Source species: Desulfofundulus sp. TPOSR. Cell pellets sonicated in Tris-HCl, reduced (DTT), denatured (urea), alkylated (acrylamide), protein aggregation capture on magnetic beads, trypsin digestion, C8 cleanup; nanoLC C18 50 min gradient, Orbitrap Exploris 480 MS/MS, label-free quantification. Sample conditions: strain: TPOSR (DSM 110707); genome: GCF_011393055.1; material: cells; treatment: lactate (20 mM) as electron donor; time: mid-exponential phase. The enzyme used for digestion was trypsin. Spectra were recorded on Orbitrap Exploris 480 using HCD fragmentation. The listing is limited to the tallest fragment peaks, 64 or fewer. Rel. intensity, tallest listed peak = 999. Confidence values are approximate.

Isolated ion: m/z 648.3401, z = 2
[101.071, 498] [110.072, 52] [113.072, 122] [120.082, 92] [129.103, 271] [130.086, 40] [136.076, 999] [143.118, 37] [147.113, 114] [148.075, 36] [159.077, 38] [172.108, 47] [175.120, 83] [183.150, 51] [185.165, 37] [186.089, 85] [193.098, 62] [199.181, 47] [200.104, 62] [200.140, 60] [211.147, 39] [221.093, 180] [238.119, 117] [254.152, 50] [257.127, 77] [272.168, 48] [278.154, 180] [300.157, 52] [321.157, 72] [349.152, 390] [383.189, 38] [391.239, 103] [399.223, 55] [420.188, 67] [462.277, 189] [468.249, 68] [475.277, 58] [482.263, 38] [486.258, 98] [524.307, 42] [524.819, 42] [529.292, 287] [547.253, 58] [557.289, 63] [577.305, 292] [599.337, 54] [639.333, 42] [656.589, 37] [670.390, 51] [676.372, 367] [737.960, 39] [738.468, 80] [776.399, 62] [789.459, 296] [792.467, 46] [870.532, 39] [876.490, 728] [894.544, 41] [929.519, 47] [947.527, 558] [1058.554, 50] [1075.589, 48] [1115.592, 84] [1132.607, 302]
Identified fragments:
- 147.113: y1 +K
- 278.154: y2 +M
- 391.239: y3 +I
- 462.277: y4 +A
- 577.305: y5 +D
- 676.372: y6 +V
- 789.459: y7 +L
- 876.490: y8 +S
- 947.527: y9 +A
- 1075.589: y10 +Q
- 1132.607: y11 +G
- 221.093: b2 +YG
- 349.152: b3 +Q
- 420.188: b4 +A
- 129.103: y1-H2O
- 130.086: y1-NH3
- 929.519: y9-H2O
- 1058.554: y10-NH3
- 529.292: y10-H2O²⁺
- 193.098: a2
- 321.157: a3
- 639.333: prec-H2O²⁺
- 159.077: internal AS
- 172.108: internal QA-CO
- 186.089: internal GQ
- 200.104: internal QA
- 257.127: internal GQA
- 300.157: internal DAI
- 399.223: internal LVDA
- 101.071: imm(Q)
- 136.076: imm(Y)
ID: YGQASLVDAIMK
Probability: 0.99
Close rivals: n/a
Elemental formula: C57H94N14O18S
Mass error: +5.0 ppm
Cleavages seen: 11 of 11
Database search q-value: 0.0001
Source protein: Amidophosphoribosyltransferase (purF, A0A1M6IVF5)
Measured neutral mass: 1294.666 Da